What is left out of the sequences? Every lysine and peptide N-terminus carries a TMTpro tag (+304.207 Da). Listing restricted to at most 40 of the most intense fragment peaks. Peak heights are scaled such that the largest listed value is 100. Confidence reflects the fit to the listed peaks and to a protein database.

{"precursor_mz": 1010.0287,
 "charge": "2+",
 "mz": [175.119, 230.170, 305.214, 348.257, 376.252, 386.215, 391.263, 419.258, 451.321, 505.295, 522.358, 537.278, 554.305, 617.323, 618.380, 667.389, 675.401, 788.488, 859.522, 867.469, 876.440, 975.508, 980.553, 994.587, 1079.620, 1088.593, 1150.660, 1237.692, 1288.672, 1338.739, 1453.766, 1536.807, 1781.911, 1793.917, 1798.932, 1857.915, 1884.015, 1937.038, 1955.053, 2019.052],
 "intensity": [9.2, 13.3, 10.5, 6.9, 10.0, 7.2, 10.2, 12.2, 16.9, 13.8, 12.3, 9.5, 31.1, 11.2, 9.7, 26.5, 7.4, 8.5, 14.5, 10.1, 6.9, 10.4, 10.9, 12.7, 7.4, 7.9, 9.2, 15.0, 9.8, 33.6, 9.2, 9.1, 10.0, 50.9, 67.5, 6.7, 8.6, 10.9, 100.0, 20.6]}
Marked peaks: {"175.119": "y1", "305.214": "cleaved tag", "386.215": "y4", "391.263": "a1", "419.258": "b1", "537.278": "y6-17", "554.305": "y6", "617.323": "b3-64", "667.389": "y7", "867.469": "y9", "876.440": "b6-64", "975.508": "b7-64", "980.553": "y10", "1079.620": "y11", "1088.593": "b8-64", "1150.660": "y12", "1237.692": "y13", "1288.672": "b10-64", "1338.739": "y14", "1453.766": "y15", "1536.807": "y16-64", "2019.052": "precursor"}
Assignment: NM(+15.99)DTSAVLAEIPAGPGR (prob. 99%)
Mods: oxidation on M2
Theoretical neutral mass: 2018.0427 Da
Matched intensity: 43%
Species: Homo sapiens
Residues the ladder does not order: A9-E10, P12-A13, G14-G16

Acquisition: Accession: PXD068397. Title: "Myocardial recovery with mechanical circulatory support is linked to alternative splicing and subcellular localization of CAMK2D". Taxonomy: Homo sapiens. Proteolysis was carried out with trypsin. Data were collected on Q Exactive HF-X. These are deconvoluted peaks, so an ion of higher charge, the precursor included, can appear at its 1+ m/z.